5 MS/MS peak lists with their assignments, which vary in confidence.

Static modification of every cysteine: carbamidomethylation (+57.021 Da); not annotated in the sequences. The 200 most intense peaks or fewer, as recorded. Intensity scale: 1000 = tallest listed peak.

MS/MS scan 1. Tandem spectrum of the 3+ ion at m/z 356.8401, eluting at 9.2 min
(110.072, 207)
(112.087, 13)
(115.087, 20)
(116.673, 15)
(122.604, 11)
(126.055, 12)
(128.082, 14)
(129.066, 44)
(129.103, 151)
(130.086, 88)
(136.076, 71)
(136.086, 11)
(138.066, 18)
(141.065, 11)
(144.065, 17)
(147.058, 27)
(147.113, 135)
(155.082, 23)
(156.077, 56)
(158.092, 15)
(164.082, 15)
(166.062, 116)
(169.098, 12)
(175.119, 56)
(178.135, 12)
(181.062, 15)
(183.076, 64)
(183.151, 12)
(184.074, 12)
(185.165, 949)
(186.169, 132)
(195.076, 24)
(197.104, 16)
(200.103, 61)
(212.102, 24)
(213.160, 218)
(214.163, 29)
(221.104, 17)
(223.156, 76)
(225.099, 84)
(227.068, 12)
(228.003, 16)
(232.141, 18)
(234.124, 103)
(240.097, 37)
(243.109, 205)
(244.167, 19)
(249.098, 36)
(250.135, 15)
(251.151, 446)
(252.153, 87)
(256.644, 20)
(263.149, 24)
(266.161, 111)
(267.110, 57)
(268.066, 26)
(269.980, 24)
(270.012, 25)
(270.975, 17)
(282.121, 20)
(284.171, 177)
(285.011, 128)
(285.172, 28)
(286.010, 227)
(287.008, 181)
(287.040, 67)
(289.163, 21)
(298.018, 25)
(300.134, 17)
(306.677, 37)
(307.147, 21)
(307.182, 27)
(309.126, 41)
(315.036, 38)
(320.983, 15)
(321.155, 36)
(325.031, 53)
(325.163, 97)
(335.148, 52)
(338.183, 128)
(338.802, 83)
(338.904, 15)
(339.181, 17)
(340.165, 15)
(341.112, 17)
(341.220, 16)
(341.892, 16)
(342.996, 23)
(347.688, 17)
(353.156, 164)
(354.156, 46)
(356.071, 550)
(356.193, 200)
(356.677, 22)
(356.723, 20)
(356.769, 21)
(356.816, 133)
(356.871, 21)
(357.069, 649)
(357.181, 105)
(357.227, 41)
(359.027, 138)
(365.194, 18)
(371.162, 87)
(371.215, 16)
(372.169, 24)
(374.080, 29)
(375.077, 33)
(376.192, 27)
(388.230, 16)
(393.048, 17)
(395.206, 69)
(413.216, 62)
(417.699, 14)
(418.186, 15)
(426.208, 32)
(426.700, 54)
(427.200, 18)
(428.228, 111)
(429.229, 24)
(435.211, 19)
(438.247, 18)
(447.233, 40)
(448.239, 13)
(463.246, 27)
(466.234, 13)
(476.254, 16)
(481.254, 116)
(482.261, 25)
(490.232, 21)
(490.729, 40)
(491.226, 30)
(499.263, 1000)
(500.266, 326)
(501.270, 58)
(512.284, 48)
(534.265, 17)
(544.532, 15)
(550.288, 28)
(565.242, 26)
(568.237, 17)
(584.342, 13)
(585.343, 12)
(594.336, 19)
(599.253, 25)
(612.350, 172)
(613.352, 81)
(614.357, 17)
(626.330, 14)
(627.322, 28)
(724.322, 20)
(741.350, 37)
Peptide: AQQNN[Deamidated]VEHK (0.65) or AQQN[Deamidated]NVEHK (0.25)
Protein's organism: Homo sapiens
Identified fragments (top candidate): 110.072: imm(H), 129.103: y1-18, 130.086: y1-17, 147.113: y1, 183.076: b2-17, 200.103: b2, 256.644: y4^2, 266.161: y2-18, 284.171: y2, 285.172: y2 iso1, 395.206: y3-18, 413.216: y3, 426.208: y7-18^2, 426.700: y7-17^2, 427.200: y7-17^2 iso1, 435.211: y7^2, 490.232: y8-18^2, 490.729: y8-17^2, 491.226: y8-17^2 iso1, 512.284: y4, 724.322: y6-17, 741.350: y6

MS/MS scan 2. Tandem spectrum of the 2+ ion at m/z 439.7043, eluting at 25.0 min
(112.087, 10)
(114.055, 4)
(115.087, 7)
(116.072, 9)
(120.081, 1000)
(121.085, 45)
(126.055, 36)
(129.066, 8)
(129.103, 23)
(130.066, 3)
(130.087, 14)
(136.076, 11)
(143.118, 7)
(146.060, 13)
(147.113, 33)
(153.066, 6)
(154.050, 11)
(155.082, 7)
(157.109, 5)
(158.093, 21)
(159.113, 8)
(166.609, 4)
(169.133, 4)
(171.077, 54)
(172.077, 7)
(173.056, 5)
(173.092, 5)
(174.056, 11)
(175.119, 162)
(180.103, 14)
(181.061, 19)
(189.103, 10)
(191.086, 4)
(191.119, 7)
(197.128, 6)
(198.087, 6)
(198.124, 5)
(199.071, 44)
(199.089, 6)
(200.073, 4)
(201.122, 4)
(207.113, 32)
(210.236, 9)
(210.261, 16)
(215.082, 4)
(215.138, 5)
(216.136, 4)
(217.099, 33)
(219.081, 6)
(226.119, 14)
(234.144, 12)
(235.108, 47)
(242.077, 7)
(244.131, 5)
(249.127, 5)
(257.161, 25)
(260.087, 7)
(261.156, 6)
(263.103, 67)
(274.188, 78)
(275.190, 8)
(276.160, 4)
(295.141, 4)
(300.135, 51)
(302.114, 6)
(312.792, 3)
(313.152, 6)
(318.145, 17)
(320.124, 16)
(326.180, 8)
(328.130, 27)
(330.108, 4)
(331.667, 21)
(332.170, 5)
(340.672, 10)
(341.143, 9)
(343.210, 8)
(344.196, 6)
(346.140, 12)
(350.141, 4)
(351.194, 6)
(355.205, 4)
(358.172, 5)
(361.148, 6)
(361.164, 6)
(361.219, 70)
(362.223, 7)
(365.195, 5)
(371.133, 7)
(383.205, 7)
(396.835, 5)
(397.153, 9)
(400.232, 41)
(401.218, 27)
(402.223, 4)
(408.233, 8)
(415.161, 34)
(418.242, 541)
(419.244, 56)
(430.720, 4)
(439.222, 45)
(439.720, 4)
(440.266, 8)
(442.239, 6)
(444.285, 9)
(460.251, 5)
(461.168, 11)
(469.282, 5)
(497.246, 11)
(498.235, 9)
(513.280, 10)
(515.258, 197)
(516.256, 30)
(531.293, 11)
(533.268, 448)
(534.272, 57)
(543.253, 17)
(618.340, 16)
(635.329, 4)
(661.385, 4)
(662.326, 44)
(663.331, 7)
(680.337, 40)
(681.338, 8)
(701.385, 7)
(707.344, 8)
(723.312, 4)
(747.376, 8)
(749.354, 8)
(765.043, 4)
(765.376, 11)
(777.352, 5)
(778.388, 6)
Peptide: E[Dehydrated]SFDGSVR (0.55) or ES[Dehydrated]FDGSVR (0.30)
Protein's organism: Homo sapiens
Identified fragments (top candidate): 112.087: imm(R-17), 120.081: imm(F), 121.085: imm(F) iso1, 157.109: y1-18, 158.093: y1-17, 171.077: a2, 173.056: DG internal, 175.119: y1, 181.061: b2-18, 199.071: b2, 200.073: b2 iso1, 207.113: SF-28 internal, 217.099: SF-18 internal, 226.119: GSV-18 internal, 235.108: SF internal, 242.077: DGS-18 internal, 244.131: GSV internal, 257.161: y2-17, 260.087: DGS internal, 263.103: FD internal, 274.188: y2, 275.190: y2 iso1, 318.145: a3, 320.124: FDG internal, 328.130: b3-18, 331.667: y6-18^2, 332.170: y6-18^2 iso1, 340.672: y6^2, 343.210: y3-18, 344.196: y3-17, 346.140: b3, 361.219: y3, 362.223: y3 iso1, 400.232: y4-18, 401.218: y4-17, 402.223: y4-17 iso1, 418.242: y4, 419.244: y4 iso1, 461.168: b4, 515.258: y5-18, 516.256: y5-18 iso1, 533.268: y5, 534.272: y5 iso1, 662.326: y6-18, 663.331: y6-18 iso1, 680.337: y6, 681.338: y6 iso1, 749.354: y7-18

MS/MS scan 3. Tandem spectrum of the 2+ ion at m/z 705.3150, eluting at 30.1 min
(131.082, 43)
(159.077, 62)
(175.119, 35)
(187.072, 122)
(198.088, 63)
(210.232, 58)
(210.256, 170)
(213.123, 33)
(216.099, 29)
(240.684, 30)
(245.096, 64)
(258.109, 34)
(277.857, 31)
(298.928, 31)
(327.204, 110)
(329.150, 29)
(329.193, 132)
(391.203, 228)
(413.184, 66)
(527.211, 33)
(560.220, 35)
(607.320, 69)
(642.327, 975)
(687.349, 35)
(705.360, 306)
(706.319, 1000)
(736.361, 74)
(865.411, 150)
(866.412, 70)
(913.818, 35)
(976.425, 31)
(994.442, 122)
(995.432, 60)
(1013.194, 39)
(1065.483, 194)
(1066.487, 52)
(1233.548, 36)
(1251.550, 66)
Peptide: no reliable match

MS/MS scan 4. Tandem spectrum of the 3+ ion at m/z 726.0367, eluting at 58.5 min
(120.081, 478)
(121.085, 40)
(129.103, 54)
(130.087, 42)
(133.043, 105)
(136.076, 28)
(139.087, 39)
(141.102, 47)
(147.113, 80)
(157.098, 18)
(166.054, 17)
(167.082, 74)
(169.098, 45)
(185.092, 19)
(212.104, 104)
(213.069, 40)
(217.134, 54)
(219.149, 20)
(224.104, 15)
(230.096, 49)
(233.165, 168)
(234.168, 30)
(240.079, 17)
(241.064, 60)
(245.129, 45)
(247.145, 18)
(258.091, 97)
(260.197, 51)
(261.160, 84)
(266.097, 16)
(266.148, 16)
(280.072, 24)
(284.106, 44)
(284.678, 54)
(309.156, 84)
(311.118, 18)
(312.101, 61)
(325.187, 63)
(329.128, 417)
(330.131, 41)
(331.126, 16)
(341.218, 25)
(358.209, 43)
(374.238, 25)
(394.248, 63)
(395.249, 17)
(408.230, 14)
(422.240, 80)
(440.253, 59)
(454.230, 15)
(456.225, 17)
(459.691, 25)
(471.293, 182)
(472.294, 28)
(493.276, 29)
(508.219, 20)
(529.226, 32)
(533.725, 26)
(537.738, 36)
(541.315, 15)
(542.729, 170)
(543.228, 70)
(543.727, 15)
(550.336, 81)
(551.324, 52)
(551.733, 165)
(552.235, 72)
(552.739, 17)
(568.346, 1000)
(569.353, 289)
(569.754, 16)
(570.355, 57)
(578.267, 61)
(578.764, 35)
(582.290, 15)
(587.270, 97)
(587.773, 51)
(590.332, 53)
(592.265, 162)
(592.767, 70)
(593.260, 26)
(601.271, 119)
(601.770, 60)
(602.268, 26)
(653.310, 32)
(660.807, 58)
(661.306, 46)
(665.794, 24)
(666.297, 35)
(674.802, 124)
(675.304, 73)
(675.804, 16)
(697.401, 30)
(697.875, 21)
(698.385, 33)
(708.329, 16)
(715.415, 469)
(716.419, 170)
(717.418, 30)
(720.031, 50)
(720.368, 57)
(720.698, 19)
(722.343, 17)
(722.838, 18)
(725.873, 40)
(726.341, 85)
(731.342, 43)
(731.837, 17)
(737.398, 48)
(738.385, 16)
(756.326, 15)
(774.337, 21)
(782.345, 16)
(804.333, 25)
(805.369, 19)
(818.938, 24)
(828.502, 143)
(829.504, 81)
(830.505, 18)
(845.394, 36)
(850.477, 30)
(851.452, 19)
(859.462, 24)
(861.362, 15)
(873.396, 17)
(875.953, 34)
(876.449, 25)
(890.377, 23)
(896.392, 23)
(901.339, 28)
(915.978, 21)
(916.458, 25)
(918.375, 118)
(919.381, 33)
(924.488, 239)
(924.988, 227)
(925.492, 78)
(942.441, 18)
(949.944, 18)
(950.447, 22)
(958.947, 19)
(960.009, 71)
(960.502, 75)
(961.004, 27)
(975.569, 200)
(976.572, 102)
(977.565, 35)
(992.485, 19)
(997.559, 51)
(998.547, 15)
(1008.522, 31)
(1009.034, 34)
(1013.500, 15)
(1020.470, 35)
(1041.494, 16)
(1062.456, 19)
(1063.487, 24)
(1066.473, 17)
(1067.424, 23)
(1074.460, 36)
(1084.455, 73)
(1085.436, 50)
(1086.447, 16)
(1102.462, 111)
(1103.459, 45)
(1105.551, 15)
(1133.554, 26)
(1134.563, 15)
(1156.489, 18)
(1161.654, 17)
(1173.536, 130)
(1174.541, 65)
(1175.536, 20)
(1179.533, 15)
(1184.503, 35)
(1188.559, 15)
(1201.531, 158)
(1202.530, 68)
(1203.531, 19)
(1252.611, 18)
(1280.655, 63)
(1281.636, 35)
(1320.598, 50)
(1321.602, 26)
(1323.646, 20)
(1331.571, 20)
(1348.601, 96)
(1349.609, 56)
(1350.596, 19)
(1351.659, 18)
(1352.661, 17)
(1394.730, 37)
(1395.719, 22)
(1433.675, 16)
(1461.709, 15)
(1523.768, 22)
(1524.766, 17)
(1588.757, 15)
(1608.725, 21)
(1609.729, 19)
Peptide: CPAPNLEGGPSVFIFPPNIK with a sodium ion in place of a proton (+21.982 Da); the site is not settled (0.90)
Identified fragments: 120.081: imm(F), 121.085: imm(F) iso1, 129.103: y1-18, 130.087: y1-17, 133.043: a1, 141.102: PA-28 internal, 147.113: y1, 157.098: PS-28 internal, 167.082: PS-18 internal, 169.098: PA internal, 185.092: PS internal, 212.104: PN internal, 217.134: FP-28 internal, 219.149: VF-28 internal, 230.096: a2, 233.165: FI-28 internal, 234.168: FI-28 internal iso1, 240.079: b2-18, 245.129: FP internal, 247.145: VF internal, 258.091: b2, 260.197: y2, 261.160: FI internal, 266.148: PAP internal, 284.678: y5^2, 309.156: PPN internal, 311.118: b3-18, 325.187: PNL internal, 329.128: b3, 330.131: b3 iso1, 358.209: y6^2, 374.238: y3, 408.230: FIF internal, 422.240: PPNI internal, 456.225: FPPN internal, 471.293: y4, 472.294: y4 iso1, 493.276: PAPNL internal, 551.324: y5-17, 568.346: y5, 569.353: y5 iso1, 570.355: y5 iso2, 653.310: b6, 698.385: y6-17, 715.415: y6, 716.419: y6 iso1, 717.418: y6 iso2, 720.031: p-18^3, 720.368: p-18^3 iso1, 720.698: p-18^3 iso2, 804.333: b7, 818.938: y15^2, 828.502: y7, 829.504: y7 iso1, 830.505: y7 iso2, 861.362: b8, 890.377: a9, 915.978: y17-17^2, 918.375: b9, 919.381: b9 iso1, 924.488: y17^2, 924.988: y17^2 iso1, 925.492: y17^2 iso2, 960.009: y18^2, 975.569: y8, 976.572: y8 iso1, 1074.460: a11, 1084.455: b11-18, 1085.436: b11-17, 1086.447: b11-17 iso1, 1102.462: b11, 1103.459: b11 iso1, 1173.536: a12, 1174.541: a12 iso1, 1175.536: a12 iso2, 1184.503: b12-17, 1201.531: b12, 1202.530: b12 iso1, 1203.531: b12 iso2, 1320.598: a13, 1321.602: a13 iso1, 1331.571: b13-17, 1348.601: b13, 1349.609: b13 iso1

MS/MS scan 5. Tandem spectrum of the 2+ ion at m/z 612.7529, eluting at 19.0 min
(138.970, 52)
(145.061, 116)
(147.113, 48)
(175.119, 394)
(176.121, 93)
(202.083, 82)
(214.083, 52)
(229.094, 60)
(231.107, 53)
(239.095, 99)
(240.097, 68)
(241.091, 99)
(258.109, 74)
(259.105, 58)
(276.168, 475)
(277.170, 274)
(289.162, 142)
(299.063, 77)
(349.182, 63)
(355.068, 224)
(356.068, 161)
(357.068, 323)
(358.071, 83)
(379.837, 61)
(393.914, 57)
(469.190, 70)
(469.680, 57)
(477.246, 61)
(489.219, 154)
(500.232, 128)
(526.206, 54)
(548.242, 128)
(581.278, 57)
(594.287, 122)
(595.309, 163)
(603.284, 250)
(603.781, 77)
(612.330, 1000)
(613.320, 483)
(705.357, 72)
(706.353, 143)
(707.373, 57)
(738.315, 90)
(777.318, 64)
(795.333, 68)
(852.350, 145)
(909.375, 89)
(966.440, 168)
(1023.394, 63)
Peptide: SGGGGGGGGSSW[Dioxidation]GGR (0.85)
Modifications: dioxidation on W12 | Molecular formula: C46H69N19O21 | Error: -0.2 ppm | Backbone bonds with an ion: 9 of 14 | Protein's organism: Homo sapiens
Identified fragments: 145.061: b2, 175.119: y1, 176.121: y1 iso1, 202.083: b3, 229.094: GGGG internal, 231.107: a4, 241.091: b4-18, 259.105: b4, 289.162: y3, 489.219: y4-18, 526.206: b9-18, 738.315: y7, 777.318: y8-18, 795.333: y8, 852.350: y9, 909.375: y10

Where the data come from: The sample analysed here came from Homo sapiens. The protease here was trypsin. Data were collected with HCD fragmentation on LTQ Orbitrap.